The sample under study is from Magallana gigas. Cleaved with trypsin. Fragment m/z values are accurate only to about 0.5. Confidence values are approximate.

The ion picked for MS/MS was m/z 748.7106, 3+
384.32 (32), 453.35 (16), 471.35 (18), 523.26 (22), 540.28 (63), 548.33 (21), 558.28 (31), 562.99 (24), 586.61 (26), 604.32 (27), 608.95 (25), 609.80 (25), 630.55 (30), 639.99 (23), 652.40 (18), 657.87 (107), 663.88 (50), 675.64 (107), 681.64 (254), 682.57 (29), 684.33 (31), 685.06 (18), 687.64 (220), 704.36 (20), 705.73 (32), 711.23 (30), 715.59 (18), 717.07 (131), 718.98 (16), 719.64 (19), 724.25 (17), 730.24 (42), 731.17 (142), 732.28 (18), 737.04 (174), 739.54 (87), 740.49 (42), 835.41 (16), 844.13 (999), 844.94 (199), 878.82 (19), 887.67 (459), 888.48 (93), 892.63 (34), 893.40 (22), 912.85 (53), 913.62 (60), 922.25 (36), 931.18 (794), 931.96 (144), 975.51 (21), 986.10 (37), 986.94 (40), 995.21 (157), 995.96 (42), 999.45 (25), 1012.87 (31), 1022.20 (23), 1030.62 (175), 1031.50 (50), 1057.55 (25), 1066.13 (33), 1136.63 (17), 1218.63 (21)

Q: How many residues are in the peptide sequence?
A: 21 residues long.

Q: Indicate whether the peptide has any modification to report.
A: No modifications to list.

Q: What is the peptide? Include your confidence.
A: IAAQSSPESNSTTVRPTNVER
ID confidence: 99%

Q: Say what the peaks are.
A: 384.32 = b_4; 540.28 = b_6-H2O; 558.28 = b_6; 630.55 = y_11 2+; 657.87 = y_18-H2O 3+; 731.17 = y_13 2+; 844.13 = y_15 2+; 887.67 = y_16 2+; 931.18 = y_17 2+; 995.21 = y_18 2+; 1030.62 = y_19 2+; 1066.13 = y_20 2+